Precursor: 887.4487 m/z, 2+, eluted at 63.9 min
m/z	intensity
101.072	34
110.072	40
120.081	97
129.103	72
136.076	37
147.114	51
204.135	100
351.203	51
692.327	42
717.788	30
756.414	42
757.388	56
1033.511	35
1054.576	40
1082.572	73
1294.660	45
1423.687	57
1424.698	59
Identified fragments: y1 147.114, y2 204.135, y3 351.203, y6 692.327, b9 1082.572, b11 1294.660, b12 1423.687, y1-H2O 129.103, a9 1054.576, immonium Q 101.072, immonium F 120.081, b12 M+1 1424.698
Best hit: [-17.0265]-QITLRPENFPDEFGK (confidence 0.90)
PTMs: cyclisation to pyroglutamate on the N-terminus | Calculated monoisotopic mass: 1772.8733 Da | Precursor error: +5.4 ppm | Explained intensity: 75% | Bonds covered: 5 of 14 | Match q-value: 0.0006 | Protein: Ribosome assembly protein RSM22, mitochondrial (RSM22, P36056) | Residues: 325-339 | Species: Saccharomyces cerevisiae | Stretches of unproven order: Q1-F9, P10-D11

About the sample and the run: The sample under study is from Saccharomyces cerevisiae. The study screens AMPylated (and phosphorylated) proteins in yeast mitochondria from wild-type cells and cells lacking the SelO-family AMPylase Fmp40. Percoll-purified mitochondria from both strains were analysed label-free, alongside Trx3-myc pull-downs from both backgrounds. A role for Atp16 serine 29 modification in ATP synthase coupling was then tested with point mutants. The sample: material: mitochondria; genotype: fmp40 deletion; method: Orbitrap Exploris 480, DDA positive mode. The peptides result from digestion with trypsin. Fragmentation = HCD.